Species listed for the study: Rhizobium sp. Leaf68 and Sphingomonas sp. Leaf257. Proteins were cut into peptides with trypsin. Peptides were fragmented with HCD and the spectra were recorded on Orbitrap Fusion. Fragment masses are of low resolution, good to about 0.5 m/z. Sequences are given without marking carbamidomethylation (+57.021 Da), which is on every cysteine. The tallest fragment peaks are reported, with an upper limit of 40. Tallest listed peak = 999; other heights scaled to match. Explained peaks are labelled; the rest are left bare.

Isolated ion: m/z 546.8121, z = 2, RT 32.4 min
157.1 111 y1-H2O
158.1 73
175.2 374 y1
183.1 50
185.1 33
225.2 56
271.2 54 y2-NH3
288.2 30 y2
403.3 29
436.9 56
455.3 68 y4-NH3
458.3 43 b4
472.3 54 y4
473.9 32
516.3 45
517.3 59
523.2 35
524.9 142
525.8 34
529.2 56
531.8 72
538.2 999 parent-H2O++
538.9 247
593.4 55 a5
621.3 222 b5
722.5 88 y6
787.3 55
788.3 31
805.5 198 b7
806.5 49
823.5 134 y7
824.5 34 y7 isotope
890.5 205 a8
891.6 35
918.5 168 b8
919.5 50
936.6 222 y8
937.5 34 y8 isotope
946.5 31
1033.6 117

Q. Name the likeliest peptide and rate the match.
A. {"RLTSYPSIR": 0.99}

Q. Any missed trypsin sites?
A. Cleavage was missed after R1, for a total of 1.

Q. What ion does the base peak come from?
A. The ion parent-H2O++ gives the peak at m/z 538.2; it corresponds to the whole peptide after loss of water.

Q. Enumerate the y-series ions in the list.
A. y1, y2, y4, y6, y7 and y8.

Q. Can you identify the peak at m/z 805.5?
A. m/z 805.5 = b7; the first 7 residues (RLTSYPS), charge 1+.